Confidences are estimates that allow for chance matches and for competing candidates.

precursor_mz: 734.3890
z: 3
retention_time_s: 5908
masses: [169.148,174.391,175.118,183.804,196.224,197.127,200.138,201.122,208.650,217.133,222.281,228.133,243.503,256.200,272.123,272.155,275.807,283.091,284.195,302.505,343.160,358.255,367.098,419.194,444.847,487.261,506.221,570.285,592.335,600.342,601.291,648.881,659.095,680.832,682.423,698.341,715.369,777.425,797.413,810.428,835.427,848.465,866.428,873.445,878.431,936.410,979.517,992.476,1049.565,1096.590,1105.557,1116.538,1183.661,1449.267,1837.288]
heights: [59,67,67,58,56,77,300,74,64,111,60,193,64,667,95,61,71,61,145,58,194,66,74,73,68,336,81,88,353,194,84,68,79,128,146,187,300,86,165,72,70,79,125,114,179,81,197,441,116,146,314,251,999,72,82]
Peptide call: (+57.02)-GIDVQQVSLVINYDLPTNR (confidence 60%)
Precursor neutral mass: 2200.145 Da
Explained peaks: y1 (175.118), y4 (487.261), y5 (600.342), y6 (715.369), y7 (878.431), y8 (992.476), y9 (1105.557), b2 (228.133), b3 (343.160), b5 (570.285), b6 (698.341), b7 (797.413), b10 (1096.590), b8-18 (866.428), b9-18 (979.517), a2 (200.138), SL internal (201.122), INYD internal (506.221)

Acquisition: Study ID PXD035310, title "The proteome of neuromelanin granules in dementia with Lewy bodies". The sample derives from Homo sapiens. The enzyme used for digestion was trypsin. Fragmentation by HCD; spectra measured on Orbitrap Fusion Lumos.